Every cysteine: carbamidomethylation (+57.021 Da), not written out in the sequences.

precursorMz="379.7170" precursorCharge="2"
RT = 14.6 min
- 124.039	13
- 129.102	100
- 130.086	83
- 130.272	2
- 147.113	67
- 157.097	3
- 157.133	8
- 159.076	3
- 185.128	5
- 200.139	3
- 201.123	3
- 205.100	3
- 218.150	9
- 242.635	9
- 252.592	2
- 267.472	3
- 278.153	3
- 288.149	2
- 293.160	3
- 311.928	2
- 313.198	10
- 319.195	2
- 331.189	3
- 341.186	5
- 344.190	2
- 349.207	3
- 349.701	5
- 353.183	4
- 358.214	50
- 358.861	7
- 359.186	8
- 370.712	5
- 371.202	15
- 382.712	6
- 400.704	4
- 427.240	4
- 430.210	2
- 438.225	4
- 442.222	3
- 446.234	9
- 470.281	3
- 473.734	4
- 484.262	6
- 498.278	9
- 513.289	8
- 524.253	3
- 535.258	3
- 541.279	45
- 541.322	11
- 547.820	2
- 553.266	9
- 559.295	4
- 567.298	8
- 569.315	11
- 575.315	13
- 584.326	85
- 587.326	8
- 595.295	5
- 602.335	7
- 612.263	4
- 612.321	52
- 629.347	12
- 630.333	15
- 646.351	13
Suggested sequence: [Carbamyl]-LRNGGAK (prob. 85%)
Modifications: carbamylation on the N-terminus
Elemental formula: C30H55N13O10
Calculated mass: 757.4195 Da
Precursor mass error: -0.1 ppm
Bond coverage: 6 of 6
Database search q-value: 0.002
From protein: Zinc finger protein 608-like isoform X1 (LOC113505134, A0A7E5WT87)
Species: Trichoplusia ni
Neutral mass: 757.419 Da
Residues the ladder does not order: none
Explained peaks: 147.113 y1+; 218.150 y2+; 446.234 y5+; 602.335 y6+; 157.097 b1+; 313.198 b2+; 427.240 b3+; 484.262 b4+; 242.635 b4++; 541.279 b5+; 612.321 b6+; 130.086 y1-NH3+; 200.139 y2-H2O+; 201.123 y2-NH3+; 293.160 y6-NH3++; 524.253 b5-NH3+; 595.295 b6-NH3+; 129.102 a1+; 513.289 a5+; 584.326 a6+; 370.712 p-H2O++; 371.202 p-NH3++

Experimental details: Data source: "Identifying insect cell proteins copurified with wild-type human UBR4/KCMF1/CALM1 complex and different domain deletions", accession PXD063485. Derived from Trichoplusia ni. The sample: strain: High Five cells; material: purified recombinant human UBR4/KCMF1/CALM1 complex with copurified insect proteins; extract: HisTrap affinity and size-exclusion purification. The proteins were cleaved with trypsin. Fragmentation by HCD; spectra measured on Orbitrap Exploris 480.